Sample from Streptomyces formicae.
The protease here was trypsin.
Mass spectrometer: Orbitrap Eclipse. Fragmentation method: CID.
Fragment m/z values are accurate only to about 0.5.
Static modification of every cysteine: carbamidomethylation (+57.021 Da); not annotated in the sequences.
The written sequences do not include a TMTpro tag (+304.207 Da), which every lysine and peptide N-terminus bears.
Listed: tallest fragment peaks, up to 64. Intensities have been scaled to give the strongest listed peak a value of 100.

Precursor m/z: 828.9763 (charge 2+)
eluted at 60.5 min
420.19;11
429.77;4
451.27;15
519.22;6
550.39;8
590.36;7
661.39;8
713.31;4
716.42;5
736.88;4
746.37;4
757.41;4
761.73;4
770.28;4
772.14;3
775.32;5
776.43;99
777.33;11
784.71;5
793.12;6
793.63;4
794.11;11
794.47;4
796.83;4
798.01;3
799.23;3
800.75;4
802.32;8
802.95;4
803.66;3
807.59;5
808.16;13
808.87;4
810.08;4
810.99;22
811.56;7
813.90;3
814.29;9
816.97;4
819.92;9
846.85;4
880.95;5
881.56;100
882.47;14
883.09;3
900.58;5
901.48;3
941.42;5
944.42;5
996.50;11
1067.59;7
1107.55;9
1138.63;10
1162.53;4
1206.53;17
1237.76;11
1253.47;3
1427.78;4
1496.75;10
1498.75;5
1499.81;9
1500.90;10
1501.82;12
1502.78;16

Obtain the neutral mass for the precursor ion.
A neutral mass of 1655.938 Da follows from (m/z − 1.00728) × 2.

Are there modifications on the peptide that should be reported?
No, nothing to report.

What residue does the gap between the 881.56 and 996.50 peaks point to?
The spacing of 114.94 matches aspartate (D), whose residue mass is 115.03.

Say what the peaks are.
y1 451.27, y2 550.39, y3 713.31, y5 881.56, y6 996.50, y7 1067.59, y8 1138.63, y9 1237.76, b1 420.19, b2 519.22, b3 590.36, b4 661.39, b5 776.43, b7 944.42, b8 1107.55, b9 1206.53, precursor-H2O^2 819.92, b5 13C 777.33, y5 13C 882.47

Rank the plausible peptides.
DVAADPAYVK
Conf.: 99%

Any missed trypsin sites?
Count: 0.

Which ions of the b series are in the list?
b1, b2, b3, b4, b5, b7, b8 and b9.

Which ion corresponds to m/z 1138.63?
m/z 1138.63: y8, the last 8 residues (AADPAYVK), charge 1+.